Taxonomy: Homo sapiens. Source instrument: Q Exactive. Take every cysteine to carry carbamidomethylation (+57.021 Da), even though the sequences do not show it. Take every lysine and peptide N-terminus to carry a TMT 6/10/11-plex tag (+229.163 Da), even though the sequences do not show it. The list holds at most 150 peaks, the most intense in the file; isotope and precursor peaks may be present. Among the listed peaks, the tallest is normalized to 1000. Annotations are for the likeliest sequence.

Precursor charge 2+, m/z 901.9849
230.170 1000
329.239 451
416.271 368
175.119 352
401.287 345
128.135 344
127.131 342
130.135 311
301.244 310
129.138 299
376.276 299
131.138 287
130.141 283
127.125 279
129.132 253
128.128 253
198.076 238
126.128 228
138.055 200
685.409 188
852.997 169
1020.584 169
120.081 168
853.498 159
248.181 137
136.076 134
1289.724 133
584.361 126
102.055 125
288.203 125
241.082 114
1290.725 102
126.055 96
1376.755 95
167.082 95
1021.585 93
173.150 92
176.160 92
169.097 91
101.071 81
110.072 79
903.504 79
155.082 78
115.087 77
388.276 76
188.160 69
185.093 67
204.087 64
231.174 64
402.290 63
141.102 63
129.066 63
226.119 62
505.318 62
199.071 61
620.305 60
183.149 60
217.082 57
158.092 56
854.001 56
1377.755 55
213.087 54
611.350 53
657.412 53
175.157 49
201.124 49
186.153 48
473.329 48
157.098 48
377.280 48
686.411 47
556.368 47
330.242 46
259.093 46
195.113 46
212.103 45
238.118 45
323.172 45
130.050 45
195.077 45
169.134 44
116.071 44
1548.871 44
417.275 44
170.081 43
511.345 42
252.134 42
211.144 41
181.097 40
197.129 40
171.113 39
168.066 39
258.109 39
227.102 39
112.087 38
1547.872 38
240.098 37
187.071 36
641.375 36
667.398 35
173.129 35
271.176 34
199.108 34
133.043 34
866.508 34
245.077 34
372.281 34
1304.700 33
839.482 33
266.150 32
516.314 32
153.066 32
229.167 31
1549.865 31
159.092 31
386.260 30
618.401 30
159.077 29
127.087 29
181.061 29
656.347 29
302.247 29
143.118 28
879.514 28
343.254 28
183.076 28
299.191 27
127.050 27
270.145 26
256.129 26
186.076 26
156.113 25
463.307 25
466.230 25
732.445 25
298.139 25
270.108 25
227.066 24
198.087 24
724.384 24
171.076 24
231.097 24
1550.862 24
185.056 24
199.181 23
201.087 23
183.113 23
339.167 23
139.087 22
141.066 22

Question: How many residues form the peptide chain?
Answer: Residues: 15.

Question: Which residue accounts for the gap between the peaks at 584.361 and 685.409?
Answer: For a gap of 101.048, the match is threonine (T), with residue mass 101.048.

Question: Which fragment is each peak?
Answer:
175.119	y(1)
288.203	y(2)
401.287	y(3)
516.314	y(4)
329.239	b(1)
416.271	b(2)
584.361	b(4)
685.409	b(5)
839.482	b(7)
158.092	y(1)-NH3
271.176	y(2)-NH3
866.508	y(8)-H3PO4
1020.584	y(10)-H3PO4
1289.724	y(13)-H3PO4
1376.755	y(14)-H3PO4
667.398	b(5)-H2O
1304.700	b(12)-H3PO4
301.244	a(1)
388.276	a(2)
556.368	a(4)
657.412	a(5)
852.997	prec-H3PO4(2+)
226.119	internal-GPA
238.118	internal-SPA-H2O
252.134	internal-PGP
256.129	internal-SPA
270.145	internal-PAT
323.172	internal-PGPA
112.087	imm(R-NH3)
230.170	cleaved tag
126.128	reporter ion
127.125	reporter ion
127.131	reporter ion
128.128	reporter ion
128.135	reporter ion
129.132	reporter ion
129.138	reporter ion
130.135	reporter ion
130.141	reporter ion
131.138	reporter ion
231.174	cleaved tag M+1
302.247	a(1) M+1
330.242	b(1) M+1
402.290	y(3) M+1
417.275	b(2) M+1
686.411	b(5) M+1
853.498	prec-H3PO4(2+) M+1
854.001	prec-H3PO4(2+) M+2
1021.585	y(10)-H3PO4 M+1
1290.725	y(13)-H3PO4 M+1
1377.755	y(14)-H3PO4 M+1

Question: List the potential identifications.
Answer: VSPATPGPALS[Phospho]DILR (confidence 0.99)

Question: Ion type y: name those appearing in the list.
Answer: y1, y2, y3 and y4.